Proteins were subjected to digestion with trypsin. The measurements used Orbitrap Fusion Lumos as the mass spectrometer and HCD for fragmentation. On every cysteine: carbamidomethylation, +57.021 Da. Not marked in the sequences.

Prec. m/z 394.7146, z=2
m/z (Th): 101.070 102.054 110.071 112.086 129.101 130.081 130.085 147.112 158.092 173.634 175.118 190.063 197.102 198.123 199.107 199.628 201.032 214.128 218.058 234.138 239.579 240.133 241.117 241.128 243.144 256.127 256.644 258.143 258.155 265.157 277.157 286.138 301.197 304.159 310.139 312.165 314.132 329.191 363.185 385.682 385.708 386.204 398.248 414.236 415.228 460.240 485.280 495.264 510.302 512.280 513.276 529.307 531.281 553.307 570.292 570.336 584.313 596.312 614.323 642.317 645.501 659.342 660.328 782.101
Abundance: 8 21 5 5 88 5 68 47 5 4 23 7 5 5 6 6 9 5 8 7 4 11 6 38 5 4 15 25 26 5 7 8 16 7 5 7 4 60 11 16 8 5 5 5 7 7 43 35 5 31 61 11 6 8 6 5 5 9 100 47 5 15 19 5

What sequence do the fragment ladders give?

With a charge of 2+, the precursor at m/z 394.7146 amounts to 787.415 Da as a neutral molecule.

From the C-terminus, the y series, with water plus one proton (19.018) as its origin:
y1 147.112: +128.094 = K
y3 363.185: +216.073 = possibly D + T, or E + S
y4 460.240: +97.055 = P
Interval from the last y ion to the full peptide (MH+): 328.18 = an open gap

Series: b; read from: N-terminus; start: a proton (1.007):
b2 258.155: +257.148 = possibly E + K, or R + T
b3 329.191: +71.036 = A
b5 513.276: +184.085 = possibly P + S
b6 642.317: +129.041 = E
MH+ less water exceeds the last b ion by 128.09, corresponding to K

The complement of y 363.185 lies 87.03 from b 513.276: S

So far the sequence reads <gap 257.148>APSEK, with masses in place of the unread parts.

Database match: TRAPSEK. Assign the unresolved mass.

TR accounts for the 257.148 gap (calc. 257.149).
Its calculated mass is 787.419 Da, and the precursor gives 787.415.

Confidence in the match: 95%
What each peak is: 102.054 Imm-E, 112.086 Imm-R-NH3, 129.101 y1-H2O, 130.085 y1-NH3, 147.112 y1, 241.128 b2-NH3, 256.127 internal APS, 258.143 y2-H2O, 258.155 b2, 301.197 a3, 312.165 b3-NH3, 314.132 internal PSE, 329.191 b3, 363.185 y3, 385.708 precursor-H2O(2+), 386.204 precursor-NH3(2+), 460.240 y4, 485.280 a5, 495.264 b5-H2O, 513.276 b5, 614.323 a6, 642.317 b6